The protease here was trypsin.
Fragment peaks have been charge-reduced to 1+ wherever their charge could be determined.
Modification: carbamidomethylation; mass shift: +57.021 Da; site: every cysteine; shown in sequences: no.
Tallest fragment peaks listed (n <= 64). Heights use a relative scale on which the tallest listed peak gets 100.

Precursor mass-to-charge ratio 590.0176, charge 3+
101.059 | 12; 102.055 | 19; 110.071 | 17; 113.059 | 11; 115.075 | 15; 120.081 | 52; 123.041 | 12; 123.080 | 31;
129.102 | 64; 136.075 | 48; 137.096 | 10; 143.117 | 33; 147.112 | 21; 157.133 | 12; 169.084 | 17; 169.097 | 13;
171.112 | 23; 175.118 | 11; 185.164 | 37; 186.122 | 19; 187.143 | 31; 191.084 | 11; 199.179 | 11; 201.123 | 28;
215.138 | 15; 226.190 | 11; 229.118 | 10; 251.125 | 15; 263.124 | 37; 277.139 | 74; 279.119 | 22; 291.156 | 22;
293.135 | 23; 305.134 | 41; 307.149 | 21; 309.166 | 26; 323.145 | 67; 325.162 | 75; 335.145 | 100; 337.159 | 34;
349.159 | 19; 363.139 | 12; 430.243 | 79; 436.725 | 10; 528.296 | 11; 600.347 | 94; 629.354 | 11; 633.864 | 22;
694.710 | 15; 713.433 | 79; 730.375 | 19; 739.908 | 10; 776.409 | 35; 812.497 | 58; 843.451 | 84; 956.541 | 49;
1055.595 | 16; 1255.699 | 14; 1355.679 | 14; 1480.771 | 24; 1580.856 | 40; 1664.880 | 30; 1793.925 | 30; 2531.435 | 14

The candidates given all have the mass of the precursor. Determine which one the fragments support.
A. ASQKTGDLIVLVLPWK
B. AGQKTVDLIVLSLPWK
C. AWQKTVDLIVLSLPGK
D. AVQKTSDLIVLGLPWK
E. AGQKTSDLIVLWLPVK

D, namely AVQKTSDLIVLGLPWK. The number of matched b and y ions is 2 for A, 2 for B, 3 for C, 10 for D and 1 for E.

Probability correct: 99%
What each peak is: 147.112 (y1) | 430.243 (y3) | 600.347 (y5) | 713.433 (y6) | 812.497 (y7) | 171.112 (b2) | 730.375 (b7) | 843.451 (b8) | 956.541 (b9) | 1055.595 (b10) | 129.102 (y1-H2O) | 143.117 (a2)